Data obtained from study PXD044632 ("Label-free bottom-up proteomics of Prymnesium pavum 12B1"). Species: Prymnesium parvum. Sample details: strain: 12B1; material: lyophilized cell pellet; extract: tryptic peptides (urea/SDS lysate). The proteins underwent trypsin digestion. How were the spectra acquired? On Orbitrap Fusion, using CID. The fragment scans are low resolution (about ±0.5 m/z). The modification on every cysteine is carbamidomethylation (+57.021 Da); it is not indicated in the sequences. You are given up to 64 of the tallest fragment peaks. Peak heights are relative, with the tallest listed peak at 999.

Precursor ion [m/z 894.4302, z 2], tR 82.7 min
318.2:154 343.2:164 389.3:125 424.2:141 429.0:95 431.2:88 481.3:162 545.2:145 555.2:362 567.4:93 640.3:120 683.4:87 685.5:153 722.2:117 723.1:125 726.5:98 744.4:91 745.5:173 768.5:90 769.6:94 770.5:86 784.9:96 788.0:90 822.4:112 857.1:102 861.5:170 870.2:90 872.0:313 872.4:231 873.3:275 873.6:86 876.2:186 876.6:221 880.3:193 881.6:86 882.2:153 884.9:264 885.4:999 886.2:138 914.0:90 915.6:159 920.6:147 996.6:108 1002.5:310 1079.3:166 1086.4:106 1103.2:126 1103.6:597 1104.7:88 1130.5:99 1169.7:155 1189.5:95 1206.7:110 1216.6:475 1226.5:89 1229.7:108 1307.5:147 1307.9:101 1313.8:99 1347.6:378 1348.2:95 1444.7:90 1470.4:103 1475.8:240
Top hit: QAIQMLTEQYTYNGK
Assignment confidence: 0.99
Other possibilities: none close
Mods: none | Elemental formula: C78H122N20O26S | Calculated mass: 1786.8560 Da | Precursor mass error: -5.7 ppm | Share of listed intensity explained: 44% | Cleavages seen: 10 of 14 | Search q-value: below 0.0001 | From protein: EF-hand domain-containing protein (AB1Y20_010762, A0AB34ISF1) | Location: 340-354 | Species: Prymnesium parvum
Fragment assignments:
- y3, 318.2
- b4-NH3, 424.2
- y4, 481.3
- b5-NH3, 555.2
- b6, 685.5
- y6, 745.5
- b7-H2O, 768.5
- prec-H2O^2, 885.4
- b8, 915.6
- y8, 1002.5
- y9, 1103.6
- y9+i, 1104.7
- b10-NH3, 1189.5
- b10, 1206.7
- y10, 1216.6
- b11, 1307.9
- y11, 1347.6
- y12, 1475.8